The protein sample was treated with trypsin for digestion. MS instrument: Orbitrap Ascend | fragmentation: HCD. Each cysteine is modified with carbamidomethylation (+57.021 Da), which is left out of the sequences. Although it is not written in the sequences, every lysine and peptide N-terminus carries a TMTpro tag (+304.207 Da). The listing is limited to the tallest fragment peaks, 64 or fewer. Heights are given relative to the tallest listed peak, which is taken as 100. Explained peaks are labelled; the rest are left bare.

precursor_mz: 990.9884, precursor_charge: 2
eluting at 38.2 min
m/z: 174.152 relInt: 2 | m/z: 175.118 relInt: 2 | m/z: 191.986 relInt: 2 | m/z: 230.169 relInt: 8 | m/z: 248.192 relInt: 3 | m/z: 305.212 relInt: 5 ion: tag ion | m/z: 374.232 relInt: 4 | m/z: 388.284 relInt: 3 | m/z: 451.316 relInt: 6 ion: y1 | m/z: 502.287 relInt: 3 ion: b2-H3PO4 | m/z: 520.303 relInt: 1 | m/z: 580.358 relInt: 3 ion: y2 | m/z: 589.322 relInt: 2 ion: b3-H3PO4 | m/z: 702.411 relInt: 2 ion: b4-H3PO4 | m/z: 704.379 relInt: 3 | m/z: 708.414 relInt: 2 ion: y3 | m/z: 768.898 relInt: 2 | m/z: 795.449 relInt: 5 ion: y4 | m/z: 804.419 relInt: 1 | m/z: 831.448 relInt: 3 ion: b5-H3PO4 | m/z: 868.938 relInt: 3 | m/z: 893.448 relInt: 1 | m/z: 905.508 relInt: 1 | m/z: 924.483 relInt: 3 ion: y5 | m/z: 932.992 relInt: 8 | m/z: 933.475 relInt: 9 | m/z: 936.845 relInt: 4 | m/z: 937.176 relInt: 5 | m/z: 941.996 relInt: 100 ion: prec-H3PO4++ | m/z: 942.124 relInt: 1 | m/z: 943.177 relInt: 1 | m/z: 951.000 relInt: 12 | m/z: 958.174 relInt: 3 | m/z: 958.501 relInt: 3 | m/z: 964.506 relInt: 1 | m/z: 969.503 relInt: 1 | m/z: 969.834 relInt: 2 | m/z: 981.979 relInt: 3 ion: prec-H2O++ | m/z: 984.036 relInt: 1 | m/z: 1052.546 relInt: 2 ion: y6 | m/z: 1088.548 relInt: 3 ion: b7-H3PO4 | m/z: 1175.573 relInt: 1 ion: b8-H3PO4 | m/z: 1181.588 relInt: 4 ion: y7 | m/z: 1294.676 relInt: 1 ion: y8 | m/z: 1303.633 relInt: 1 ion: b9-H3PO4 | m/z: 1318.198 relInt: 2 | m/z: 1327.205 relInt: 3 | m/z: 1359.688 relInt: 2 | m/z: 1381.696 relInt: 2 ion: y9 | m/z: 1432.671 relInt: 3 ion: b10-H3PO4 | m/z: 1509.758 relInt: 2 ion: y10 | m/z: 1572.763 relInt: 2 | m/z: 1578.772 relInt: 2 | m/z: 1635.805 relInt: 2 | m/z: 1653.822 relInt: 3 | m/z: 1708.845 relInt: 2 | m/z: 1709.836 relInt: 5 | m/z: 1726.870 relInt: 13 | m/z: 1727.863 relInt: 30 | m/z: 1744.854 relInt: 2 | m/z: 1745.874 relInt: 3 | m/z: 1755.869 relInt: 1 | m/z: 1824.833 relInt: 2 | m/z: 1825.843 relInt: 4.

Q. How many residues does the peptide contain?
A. Residue count: 11.

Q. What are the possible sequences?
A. S(+79.97)QSIEQESQEK (0.95)

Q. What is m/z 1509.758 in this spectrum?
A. The m/z 1509.758 peak is y10, meaning the last 10 residues (QSIEQESQEK), charge 1+.

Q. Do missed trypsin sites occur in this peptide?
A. None were missed.